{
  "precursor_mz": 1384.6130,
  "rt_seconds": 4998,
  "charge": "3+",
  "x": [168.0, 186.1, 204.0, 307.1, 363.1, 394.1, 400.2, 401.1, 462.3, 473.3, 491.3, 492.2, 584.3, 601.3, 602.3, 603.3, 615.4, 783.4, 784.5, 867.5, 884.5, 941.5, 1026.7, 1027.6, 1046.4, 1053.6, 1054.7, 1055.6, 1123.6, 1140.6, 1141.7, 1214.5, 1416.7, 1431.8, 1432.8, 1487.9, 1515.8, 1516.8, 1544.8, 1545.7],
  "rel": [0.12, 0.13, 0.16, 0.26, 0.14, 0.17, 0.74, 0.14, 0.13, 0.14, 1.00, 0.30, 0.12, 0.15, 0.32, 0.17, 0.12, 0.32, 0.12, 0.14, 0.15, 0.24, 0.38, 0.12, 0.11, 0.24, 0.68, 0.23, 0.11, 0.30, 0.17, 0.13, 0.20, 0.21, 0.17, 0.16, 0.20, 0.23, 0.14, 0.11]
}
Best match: [Carbamidomethyl]-RADPSAQTGIC[Carbamidomethyl]MAVEGDNC[Carbamidomethyl]VFDGVIYQSGETFQPSC[Carbamidomethyl]K - medium, 70%
Precursor neutral mass: 4150.817 Da
Identified fragments: {"y2": 307.1, "y3": 394.1, "b3": 400.2, "b3 M+1": 401.1, "y4-H2O": 473.3, "y4": 491.3, "y4 M+1": 492.2, "b5": 584.3, "y5-H2O": 601.3, "y5-NH3": 602.3, "b7": 783.4, "b7 M+1": 784.5, "y7": 867.5, "b8": 884.5, "b9": 941.5, "a10": 1026.7, "b19^2+": 1046.4, "y9": 1053.6, "b10": 1054.7, "b10 M+1": 1055.6, "y10-NH3": 1123.6, "y10": 1140.6, "y10 M+1": 1141.7, "b11": 1214.5, "b13": 1416.7, "y12": 1431.8, "y12 M+1": 1432.8, "b14": 1515.8, "b14 M+1": 1516.8, "y13": 1544.8, "y13 M+1": 1545.7}

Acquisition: The protein sample was treated with trypsin for digestion. MS/MS fragmentation: HCD. MS2 resolution: low (0.5 m/z tolerance).